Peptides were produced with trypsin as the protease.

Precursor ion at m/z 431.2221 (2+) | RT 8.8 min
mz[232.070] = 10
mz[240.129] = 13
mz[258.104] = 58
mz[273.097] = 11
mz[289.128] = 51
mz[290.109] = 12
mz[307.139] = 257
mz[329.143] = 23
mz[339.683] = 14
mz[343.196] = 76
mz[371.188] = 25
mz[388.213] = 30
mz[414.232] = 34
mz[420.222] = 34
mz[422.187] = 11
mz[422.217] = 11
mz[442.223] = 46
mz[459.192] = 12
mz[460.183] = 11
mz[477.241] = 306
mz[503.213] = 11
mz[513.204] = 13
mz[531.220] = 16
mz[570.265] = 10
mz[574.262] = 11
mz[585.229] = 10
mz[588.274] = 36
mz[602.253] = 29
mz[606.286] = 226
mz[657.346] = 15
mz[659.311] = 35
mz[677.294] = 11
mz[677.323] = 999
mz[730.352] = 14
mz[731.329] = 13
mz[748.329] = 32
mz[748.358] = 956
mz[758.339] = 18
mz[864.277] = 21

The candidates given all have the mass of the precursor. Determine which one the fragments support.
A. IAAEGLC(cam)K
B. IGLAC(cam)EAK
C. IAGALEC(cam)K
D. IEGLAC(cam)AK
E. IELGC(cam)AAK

IAAEGLC(cam)K, labeled A.

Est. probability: 0.99
Peak assignments:
y2 +C(cam)K 307.139
y3 +L 420.222
y4 +G 477.241
y5 +E 606.286
y6 +A 677.323
y7 +A 748.358
b5 442.223
y2-H2O 289.128
y2-NH3 290.109
y5-H2O 588.274
y6-H2O 659.311
y7-H2O 730.352
y7-NH3 731.329
a5 414.232
precursor-H2O++ 422.217
int. AEG 258.104
int. AAEG 329.143
int. AEGL 371.188
int. EGLC(cam) 460.183